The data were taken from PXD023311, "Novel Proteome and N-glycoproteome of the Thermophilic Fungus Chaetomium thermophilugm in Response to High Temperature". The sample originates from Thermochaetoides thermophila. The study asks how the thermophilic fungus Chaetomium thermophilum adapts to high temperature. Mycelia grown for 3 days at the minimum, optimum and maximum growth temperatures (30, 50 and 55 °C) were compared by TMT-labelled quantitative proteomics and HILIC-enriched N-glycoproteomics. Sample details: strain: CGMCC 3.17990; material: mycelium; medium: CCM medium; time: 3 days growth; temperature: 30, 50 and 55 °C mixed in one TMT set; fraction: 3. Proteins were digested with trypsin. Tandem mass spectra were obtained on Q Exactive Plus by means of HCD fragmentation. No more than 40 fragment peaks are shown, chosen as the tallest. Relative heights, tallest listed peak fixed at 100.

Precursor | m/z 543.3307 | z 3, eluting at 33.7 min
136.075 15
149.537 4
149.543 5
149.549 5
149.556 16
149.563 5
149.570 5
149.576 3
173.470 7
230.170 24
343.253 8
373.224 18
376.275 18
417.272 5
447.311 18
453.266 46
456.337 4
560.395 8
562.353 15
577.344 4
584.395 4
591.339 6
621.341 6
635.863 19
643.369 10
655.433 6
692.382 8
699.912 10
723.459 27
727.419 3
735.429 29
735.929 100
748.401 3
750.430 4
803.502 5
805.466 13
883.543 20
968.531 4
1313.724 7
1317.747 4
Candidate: [TMT6plex]-LIQALDYIAK[TMT6plex] with a sodium ion in place of a proton (+21.982 Da) (unlocalised) (prob. 0.90)
From protein: Glucosamine 6-phosphate N-acetyltransferase (CTHT_0011460, G0S0W3) | Position in protein: 125-134 | Observed mass: 1626.970 Da
Peak labels:
y1 376.275
y2 447.311
y3 560.395
y4 723.459
y9^2 643.369
b1 343.253
b2 456.337
b3 584.395
b4 655.433
immonium Y 136.075
cleaved tag 230.170